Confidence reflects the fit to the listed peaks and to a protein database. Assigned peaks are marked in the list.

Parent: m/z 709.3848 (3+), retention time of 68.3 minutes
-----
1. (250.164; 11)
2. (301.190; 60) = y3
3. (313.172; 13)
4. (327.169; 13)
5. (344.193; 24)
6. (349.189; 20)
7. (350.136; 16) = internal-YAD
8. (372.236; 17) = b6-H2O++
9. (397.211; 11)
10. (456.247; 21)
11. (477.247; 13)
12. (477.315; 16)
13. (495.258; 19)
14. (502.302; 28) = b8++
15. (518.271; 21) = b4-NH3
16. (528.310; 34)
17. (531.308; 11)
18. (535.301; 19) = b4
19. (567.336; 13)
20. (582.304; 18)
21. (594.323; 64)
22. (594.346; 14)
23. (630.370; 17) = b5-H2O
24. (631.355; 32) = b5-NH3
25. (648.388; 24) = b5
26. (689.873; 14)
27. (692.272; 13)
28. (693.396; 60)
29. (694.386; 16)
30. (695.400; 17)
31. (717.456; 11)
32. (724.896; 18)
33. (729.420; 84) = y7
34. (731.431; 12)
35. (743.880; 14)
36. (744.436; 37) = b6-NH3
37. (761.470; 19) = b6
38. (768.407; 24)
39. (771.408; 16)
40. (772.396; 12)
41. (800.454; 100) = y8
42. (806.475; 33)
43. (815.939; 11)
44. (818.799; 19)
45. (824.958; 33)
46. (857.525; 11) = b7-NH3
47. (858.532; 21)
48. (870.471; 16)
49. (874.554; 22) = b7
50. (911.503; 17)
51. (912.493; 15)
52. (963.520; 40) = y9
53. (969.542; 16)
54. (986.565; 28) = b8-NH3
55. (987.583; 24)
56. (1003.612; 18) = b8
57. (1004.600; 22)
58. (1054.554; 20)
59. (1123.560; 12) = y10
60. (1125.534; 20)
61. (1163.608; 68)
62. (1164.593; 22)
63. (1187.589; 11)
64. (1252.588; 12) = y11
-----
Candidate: QVIH[Carbamidomethyl]LILEC[Carbamidomethyl]YADLSLPGK
ID confidence: toss-up, 45%
Other candidates: [Carbamidomethyl]-QVIHLILEC[Carbamidomethyl]YADLSLPGK (long shot, 15%)
Positional isomers that this scan does not fully resolve.
Precursor neutral mass: 2125.133 Da

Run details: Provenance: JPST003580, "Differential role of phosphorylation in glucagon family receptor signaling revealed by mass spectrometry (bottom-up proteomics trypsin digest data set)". The sample was taken from Homo sapiens. The protease here was trypsin.